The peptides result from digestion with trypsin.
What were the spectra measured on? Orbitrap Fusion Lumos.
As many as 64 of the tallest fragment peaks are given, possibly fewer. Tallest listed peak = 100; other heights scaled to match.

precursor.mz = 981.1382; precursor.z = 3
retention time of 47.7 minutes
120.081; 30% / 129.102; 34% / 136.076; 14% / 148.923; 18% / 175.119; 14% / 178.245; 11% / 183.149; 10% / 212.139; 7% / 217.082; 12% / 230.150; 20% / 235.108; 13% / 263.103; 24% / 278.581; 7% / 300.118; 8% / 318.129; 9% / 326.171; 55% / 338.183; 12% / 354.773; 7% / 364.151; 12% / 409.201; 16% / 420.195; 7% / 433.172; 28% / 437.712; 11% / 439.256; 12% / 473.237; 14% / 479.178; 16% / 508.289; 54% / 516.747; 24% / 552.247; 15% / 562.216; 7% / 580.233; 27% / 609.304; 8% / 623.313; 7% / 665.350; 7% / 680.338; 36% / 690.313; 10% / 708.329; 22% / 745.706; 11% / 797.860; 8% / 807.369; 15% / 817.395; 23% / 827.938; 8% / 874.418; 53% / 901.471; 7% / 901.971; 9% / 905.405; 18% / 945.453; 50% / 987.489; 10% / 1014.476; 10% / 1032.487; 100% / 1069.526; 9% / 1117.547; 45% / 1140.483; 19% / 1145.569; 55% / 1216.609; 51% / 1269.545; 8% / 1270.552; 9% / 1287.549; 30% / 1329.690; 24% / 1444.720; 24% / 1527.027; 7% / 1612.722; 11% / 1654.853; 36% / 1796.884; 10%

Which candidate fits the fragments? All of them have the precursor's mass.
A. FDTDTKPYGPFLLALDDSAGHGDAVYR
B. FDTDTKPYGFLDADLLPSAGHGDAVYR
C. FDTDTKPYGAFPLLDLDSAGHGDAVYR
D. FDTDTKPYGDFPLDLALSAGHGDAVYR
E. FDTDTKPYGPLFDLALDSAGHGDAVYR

(D)
Matched ions (b and y): 20 for A, 20 for B, 20 for C, 28 for D and 21 for E.

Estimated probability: 0.99
Annotation:
175.119: y1
338.183: y2
508.289: y4
623.313: y5
680.338: y6
817.395: y7
409.201: y7²⁺
874.418: y8
437.712: y8²⁺
945.453: y9
1032.487: y10
516.747: y10²⁺
1145.569: y11
1216.609: y12
1329.690: y13
665.350: y13²⁺
1444.720: y14
1654.853: y16
827.938: y16²⁺
901.471: y17²⁺
987.489: y19²⁺
1117.547: y21²⁺
263.103: b2
364.151: b3
479.178: b4
1140.483: b10
1287.549: b11
1612.722: b14
1014.476: y10-H2O
562.216: b5-H2O
690.313: b6-H2O
1269.545: b11-H2O
797.860: b14-H2O²⁺
235.108: a2
212.139: internal TK-H2O
217.082: internal DT
230.150: internal TK
300.118: internal TDT-H2O
318.129: internal TDT
326.171: internal PLD
433.172: internal PYGD
439.256: internal PLDL
473.237: internal DFPL
120.081: F immonium
136.076: Y immonium
901.971: y17²⁺ isotope
1270.552: b11-H2O isotope